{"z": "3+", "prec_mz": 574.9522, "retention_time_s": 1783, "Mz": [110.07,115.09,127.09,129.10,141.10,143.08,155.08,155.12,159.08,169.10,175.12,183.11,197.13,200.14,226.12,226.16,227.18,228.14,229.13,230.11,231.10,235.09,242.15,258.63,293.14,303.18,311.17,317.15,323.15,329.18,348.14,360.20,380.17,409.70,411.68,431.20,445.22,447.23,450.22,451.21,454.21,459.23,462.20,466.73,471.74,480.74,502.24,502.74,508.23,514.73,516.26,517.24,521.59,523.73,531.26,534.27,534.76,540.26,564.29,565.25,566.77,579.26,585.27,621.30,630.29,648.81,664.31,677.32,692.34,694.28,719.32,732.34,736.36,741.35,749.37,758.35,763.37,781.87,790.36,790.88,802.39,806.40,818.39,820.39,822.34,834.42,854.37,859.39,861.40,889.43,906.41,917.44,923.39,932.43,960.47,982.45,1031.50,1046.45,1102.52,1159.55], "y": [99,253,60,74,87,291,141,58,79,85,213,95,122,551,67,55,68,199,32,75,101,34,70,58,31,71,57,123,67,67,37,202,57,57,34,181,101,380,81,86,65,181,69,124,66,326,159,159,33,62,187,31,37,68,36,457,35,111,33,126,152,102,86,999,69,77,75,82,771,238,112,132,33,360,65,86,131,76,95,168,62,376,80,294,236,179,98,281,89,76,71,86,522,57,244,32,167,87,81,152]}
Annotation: 110.07 H immonium; 115.09 a2; 127.09 int(GP-CO); 143.08 b2; 155.08 int(GP); 159.08 int(AS); 175.12 y1; 226.12 int(PGA); 228.14 int(AVG); 229.13 y2-NH3; 230.11 int(AAS); 242.15 b3; 258.63 y6-H2O++; 303.18 y3; 317.15 int(AASS); 323.15 int(GAGH); 360.20 y4; 447.23 y5; 450.22 y11-H2O++; 459.23 y11++; 471.74 b13-H2O++; 480.74 b13++; 516.26 b14++; 517.24 y6-NH3; 534.27 y6; 564.29 b7; 648.81 y16++; 677.32 y17++; 692.34 b9; 732.34 y19-H2O++; 741.35 y19++; 749.37 b10; 763.37 y9; 781.87 y20-H2O++; 790.88 y20++; 802.39 y10-H2O; 806.40 b11; 820.39 y10; 917.44 y11; 960.47 b13; 1031.50 b14; 1102.52 b15; 1159.55 y15
Likeliest peptide: AAVGAGHGAGGPGAASSSGGAR
Certainty: near certain, 99%
PTMs: none
Theoretical neutral mass: 1721.8194 Da
Precursor error: +8.9 ppm
Share of listed intensity explained: 51%
Protein match: Solute carrier family 35 member E1 (SLC35E1, Q96K37)
Location: 4-25
Protein's organism: Homo sapiens
Neutral mass: 1721.835 Da
Order not fixed by the main ion series: G4-A5, G8-A9, G20-A21

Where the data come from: In terms of species, the sample is from Homo sapiens. Recorded for this sample: method: Q Exactive, LC-MS/MS. Spectra were acquired by HCD fragmentation.